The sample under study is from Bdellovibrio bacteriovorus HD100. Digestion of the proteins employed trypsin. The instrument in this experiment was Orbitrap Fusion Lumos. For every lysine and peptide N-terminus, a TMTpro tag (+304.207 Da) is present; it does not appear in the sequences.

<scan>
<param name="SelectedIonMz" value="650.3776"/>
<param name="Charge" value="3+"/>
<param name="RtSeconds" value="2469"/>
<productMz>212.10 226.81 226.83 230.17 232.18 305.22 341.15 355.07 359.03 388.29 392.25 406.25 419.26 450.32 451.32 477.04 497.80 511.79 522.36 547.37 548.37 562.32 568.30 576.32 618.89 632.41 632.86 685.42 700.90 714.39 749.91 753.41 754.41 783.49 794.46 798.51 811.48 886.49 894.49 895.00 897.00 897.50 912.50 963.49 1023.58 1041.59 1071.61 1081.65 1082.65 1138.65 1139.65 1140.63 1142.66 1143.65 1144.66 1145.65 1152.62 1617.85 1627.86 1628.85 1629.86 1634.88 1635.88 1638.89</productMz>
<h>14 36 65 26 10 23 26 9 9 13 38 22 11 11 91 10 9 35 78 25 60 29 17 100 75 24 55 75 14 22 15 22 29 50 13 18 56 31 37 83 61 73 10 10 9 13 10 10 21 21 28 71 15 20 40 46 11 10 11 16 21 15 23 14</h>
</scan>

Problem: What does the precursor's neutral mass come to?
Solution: Applying (m/z − 1.00728) × 3 yields 1948.111 Da.

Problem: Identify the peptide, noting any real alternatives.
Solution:
* RVNHPNELYAK, very high

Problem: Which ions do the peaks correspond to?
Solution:
451.32 y1
522.36 y2
685.42 y3
798.51 y4
1041.59 y6
1138.65 y7
811.48 b4
406.25 b4(2+)
511.79 b6(2+)
576.32 b7(2+)
632.86 b8(2+)
714.39 b9(2+)
749.91 b10(2+)
1023.58 y6-H2O
794.46 b4-NH3
783.49 a4
341.15 int. PNE
305.22 cleaved tag
1139.65 y7 M+1